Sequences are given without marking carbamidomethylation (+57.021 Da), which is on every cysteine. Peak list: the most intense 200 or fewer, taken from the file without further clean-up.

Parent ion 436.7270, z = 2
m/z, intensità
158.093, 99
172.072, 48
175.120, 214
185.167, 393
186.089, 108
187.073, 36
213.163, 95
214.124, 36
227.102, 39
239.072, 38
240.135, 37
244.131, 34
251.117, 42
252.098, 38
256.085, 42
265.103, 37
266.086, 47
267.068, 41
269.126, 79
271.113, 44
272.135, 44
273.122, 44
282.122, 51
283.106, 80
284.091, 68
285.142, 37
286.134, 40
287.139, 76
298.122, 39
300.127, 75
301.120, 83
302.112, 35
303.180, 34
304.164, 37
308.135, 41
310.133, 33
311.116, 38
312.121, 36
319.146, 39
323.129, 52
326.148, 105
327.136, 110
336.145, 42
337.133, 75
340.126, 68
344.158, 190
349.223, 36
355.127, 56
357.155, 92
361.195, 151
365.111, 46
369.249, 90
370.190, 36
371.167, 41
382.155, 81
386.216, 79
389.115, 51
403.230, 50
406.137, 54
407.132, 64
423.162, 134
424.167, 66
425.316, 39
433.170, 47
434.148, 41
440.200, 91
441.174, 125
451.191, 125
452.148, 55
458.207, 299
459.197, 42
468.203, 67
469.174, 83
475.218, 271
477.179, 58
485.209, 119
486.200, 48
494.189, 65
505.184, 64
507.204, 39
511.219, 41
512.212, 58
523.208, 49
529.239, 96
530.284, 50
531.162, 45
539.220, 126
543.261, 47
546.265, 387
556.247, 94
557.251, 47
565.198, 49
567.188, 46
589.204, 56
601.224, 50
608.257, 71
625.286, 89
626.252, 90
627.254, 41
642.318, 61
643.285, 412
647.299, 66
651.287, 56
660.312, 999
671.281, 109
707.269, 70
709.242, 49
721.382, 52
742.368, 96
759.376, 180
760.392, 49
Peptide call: LVNANGER
Match confidence: 99%
Other possibilities: none
Formula: C35H61N13O13
Bond coverage: 6 of 7
Source protein: Catalase (CAT, A0A671V6X8)
Taxon: Sparus aurata
Precursor neutral mass: 871.439 Da
Explained peaks: y(1)-NH3 = 158.093; int(NG) = 172.072; y(1) = 175.120; a(2) = 185.167; int(NA) = 186.089; int(GE) = 187.073; b(2) = 213.163; int(VN) = 214.124; int(NGE-H2O) = 283.106; y(2)-NH3 = 287.139; int(NAN) = 300.127; int(NGE) = 301.120; y(2) = 304.164; y(3)-NH3 = 344.158; int(NANG) = 357.155; y(4)-NH3 = 458.207; y(4) = 475.218; y(5)-NH3 = 529.239; y(5) = 546.265; y(6)-NH3 = 643.285; y(6) = 660.312; y(7)-NH3 = 742.368; y(7) = 759.376; y(7) 13C = 760.392

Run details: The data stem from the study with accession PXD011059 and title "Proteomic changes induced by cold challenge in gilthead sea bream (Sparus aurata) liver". The analysed material came from Sparus aurata. Recorded for this sample: material: liver (pool of three fish); time: t0 (start, 18 °C); medium: experimental feed formulation; setting: recirculating aquaculture system tanks; extract: urea/thiourea/CHAPS protein extract, filter-aided tryptic digest. Protease for the digest: trypsin. The mass spectrometer used for acquisition was Q-Tof Ultima.